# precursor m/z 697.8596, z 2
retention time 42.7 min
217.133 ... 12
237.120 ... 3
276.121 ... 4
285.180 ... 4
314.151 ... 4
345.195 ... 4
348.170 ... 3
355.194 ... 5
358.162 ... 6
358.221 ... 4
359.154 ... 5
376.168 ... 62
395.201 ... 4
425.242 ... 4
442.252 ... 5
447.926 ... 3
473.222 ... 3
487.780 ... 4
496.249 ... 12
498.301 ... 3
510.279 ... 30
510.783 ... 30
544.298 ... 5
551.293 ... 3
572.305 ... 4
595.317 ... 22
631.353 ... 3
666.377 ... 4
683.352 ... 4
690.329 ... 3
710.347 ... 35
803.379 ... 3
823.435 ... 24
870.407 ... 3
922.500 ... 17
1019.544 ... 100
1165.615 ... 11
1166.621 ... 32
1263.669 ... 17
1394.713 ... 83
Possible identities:
1. MPFPVIDVTYGR: high, 99%
PTMs: none
Molecular formula: C65H99N15O17S
Matched intensity: 83%
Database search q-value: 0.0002
Protein: Putative outer membrane protein CC_0351 (CC_0351, Q9AB80)
Position in protein: 55-66
Organism: Caulobacter vibrioides
Interpreted peaks:
y9: 1019.544
p: 1394.713
b3: 376.168
y6: 710.347
y10: 1166.621
y9 2+ iso1: 510.783
y9 2+: 510.279
y7: 823.435
y5: 595.317
y11: 1263.669
y8: 922.500
y4: 496.249
b3-H2O: 358.162
int PVID: 425.242
y3: 395.201
b4: 473.222
a3: 348.170

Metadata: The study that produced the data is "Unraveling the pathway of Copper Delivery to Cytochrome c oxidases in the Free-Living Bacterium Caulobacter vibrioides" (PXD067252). The sample analysed here came from Caulobacter vibrioides NA1000. Experimental condition: strain: NA1000; material: whole cells. The digesting enzyme was trypsin. Data acquired on timsTOF Pro.